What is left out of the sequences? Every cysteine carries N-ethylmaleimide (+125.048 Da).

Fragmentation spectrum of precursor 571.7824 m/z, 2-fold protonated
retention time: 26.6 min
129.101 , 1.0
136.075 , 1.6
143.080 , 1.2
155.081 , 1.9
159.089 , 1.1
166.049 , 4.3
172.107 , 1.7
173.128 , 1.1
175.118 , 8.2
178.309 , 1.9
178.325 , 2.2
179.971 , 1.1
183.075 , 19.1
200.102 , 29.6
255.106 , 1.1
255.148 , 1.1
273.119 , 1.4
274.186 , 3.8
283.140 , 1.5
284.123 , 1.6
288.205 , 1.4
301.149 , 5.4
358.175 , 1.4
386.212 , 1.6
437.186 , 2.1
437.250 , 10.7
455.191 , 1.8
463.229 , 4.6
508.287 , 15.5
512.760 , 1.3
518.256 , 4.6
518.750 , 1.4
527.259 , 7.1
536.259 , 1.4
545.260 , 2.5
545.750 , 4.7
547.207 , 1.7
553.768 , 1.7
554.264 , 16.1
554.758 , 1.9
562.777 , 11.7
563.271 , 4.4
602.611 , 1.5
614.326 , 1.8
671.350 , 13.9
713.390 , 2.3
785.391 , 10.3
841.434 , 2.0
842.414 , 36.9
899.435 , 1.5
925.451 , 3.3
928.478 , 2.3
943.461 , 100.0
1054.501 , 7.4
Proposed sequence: AQTGNYAYVR
Confidence in the match: 99%
Formula: C50H75N15O16
Monoisotopic mass: 1141.5516 Da
Precursor error: -1.2 ppm
Intensity explained: 82%
Species: Yarrowia lipolytica
Measured neutral mass: 1141.550 Da
Matched peaks: imm Y at 136.075 | a2 at 172.107 | y1 at 175.118 | b2-NH3 at 183.075 | b2 at 200.102 | internal TGN-H2O at 255.106 | internal TGN at 273.119 | y2 at 274.186 | b3-H2O at 283.140 | b3-NH3 at 284.123 | b3 at 301.149 | b4 at 358.175 | y3 at 437.250 | b5-NH3 at 455.191 | y8-H2O(2+) at 463.229 | y4 at 508.287 | y9-H2O(2+) at 527.259 | y9(2+) at 536.259 | p-H2O(2+) at 562.777 | p-NH3(2+) at 563.271 | y5 at 671.350 | y6 at 785.391 | y7 at 842.414 | y8-H2O at 925.451 | y8 at 943.461 | y9-NH3 at 1054.501
Probably mixed in: AAASGAVEVGPGR [z=2] - b2 at 143.080 | y4 at 386.212 | y6 at 614.326 | y7 at 713.390 | y10 at 928.478

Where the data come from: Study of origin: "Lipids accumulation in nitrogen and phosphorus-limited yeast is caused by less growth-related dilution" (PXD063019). Species listed for the study: Yarrowia lipolytica and Rhodotorula toruloides. Protein digestion was performed with trypsin. The peptide ions were fragmented by HCD.